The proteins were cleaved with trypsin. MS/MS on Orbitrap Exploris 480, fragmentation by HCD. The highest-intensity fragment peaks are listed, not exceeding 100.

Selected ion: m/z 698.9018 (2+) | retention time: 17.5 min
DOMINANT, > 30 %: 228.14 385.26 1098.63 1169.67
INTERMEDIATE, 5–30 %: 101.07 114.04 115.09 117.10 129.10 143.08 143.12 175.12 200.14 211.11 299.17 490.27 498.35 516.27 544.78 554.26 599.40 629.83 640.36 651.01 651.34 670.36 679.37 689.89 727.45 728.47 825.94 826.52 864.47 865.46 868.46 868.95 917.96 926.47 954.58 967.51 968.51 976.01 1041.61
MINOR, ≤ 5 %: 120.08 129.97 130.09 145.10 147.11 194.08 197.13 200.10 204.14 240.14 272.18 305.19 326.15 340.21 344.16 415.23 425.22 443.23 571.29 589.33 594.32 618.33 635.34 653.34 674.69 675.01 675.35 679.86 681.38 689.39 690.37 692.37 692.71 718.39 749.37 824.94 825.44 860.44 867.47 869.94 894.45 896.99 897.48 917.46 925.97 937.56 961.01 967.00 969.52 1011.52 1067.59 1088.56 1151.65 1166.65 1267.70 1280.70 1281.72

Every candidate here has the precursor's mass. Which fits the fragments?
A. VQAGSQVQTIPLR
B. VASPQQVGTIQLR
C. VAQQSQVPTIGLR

Answer: A (VQAGSQVQTIPLR). Totals of matched b and y ions: 15 for A, 2 for B and 3 for C.

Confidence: 99%
Annotation: 1169.67 -> y11, 385.26 -> y3, 228.14 -> b2, 1098.63 -> y10, 727.45 -> y6, 826.52 -> y7, 1041.61 -> y9, 211.11 -> b2-NH3, 640.36 -> y12-H2O(2+), 599.40 -> y5, 954.58 -> y8, 175.12 -> y1, 299.17 -> b3, 498.35 -> y4, 101.07 -> imm(Q), 200.14 -> a2, 554.26 -> b6-NH3, 670.36 -> b7, 571.29 -> b6, 344.16 -> QAGS internal, 1151.65 -> y11-H2O, 443.23 -> b5, 200.10 -> QA internal, 425.22 -> b5-H2O, 1280.70 -> y12-NH3, 653.34 -> b7-NH3, 937.56 -> y8-NH3, 415.23 -> a5
Looks chimeric with: AAVDSGWREQKFQVGQTGK (3+), giving 143.08 -> b2, 147.11 -> y1, 204.14 -> y2, 305.19 -> y3, 490.27 -> y5, 589.33 -> y6, 864.47 -> y8